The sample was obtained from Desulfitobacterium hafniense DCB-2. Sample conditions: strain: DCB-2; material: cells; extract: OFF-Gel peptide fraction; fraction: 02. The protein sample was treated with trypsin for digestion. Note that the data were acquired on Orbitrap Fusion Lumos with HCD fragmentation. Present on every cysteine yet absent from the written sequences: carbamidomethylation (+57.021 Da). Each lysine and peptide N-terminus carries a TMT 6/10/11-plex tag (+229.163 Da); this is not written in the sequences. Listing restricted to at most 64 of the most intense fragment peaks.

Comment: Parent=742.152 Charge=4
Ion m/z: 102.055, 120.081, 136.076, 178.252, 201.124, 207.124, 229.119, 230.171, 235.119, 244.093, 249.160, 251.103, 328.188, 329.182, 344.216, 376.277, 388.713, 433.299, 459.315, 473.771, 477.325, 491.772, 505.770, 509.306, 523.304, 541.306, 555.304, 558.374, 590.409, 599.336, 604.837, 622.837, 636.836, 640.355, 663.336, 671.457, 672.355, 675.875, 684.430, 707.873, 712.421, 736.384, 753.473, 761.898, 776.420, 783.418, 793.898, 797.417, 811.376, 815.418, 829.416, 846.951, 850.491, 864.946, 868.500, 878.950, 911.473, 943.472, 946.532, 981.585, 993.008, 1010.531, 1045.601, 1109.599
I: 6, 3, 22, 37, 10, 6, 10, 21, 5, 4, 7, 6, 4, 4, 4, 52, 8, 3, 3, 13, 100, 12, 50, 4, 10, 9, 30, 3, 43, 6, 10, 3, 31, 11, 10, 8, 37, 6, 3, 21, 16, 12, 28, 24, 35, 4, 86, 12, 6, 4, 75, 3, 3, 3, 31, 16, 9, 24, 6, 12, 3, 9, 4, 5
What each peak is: imm E at 102.055, imm Y at 136.076, VE-CO internal at 201.124, PH-CO internal at 207.124, VE internal at 229.119, cleaved tag at 230.171, PH internal at 235.119, AGD internal at 244.093, VEV internal at 328.188, TNL internal at 329.182, y1 at 376.277, y2-H2O at 459.315, y2 at 477.325, b7^2+ at 505.770, b8^2+ at 555.304, y3 at 590.409, b4-CH4SO at 599.336, b9^2+ at 636.836, b4 at 663.336, b10^2+ at 672.355, b11^2+ at 707.873, b5-CH4SO at 712.421, b12^2+ at 736.384, y4 at 753.473, b5 at 776.420, b13^2+ at 793.898, b14^2+ at 829.416, y5-H2O at 850.491, y5 at 868.500, b15^2+ at 878.950, b16^2+ at 943.472, b7-CH4SO at 946.532, y6 at 981.585, b17^2+ at 993.008, b7 at 1010.531, b8-CH4SO at 1045.601, b8 at 1109.599
Candidates:
1. M[+15.9949]ATNLPHVYAAGDAVEVLDYITK, 0.99
Formula: C128[13C]8H215N29[15N]2O40S
Monoisotopic mass: 2964.5672 Da
Matched intensity: 79%
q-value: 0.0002
Source protein: FAD-dependent pyridine nucleotide-disulphide oxidoreductase (Dhaf_1505, B8FP32)
Precursor neutral mass: 2964.579 Da